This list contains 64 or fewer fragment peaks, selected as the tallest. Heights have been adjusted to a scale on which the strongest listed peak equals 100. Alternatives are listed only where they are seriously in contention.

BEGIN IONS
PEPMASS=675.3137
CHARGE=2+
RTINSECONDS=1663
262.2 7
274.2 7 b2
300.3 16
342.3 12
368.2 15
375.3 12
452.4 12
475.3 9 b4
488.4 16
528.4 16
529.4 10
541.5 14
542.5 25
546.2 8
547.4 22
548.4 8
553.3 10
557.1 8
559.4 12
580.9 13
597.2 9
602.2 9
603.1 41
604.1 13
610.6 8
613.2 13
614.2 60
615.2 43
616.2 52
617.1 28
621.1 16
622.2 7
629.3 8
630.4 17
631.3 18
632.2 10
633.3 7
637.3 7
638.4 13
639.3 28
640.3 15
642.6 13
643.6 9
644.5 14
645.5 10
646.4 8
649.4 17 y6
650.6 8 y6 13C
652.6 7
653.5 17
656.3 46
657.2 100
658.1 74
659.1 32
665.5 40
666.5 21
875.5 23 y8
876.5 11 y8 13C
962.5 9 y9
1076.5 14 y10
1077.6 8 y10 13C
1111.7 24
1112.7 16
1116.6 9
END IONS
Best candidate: VC(pam)NSPEPQYGGK
Estimated confidence: 40%

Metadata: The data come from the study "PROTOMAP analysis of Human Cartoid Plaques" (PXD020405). The sample was obtained from Homo sapiens. Enzymatic digestion was performed using trypsin. Peptide fragmentation: CID. Fragment m/z values are accurate only to about 0.5.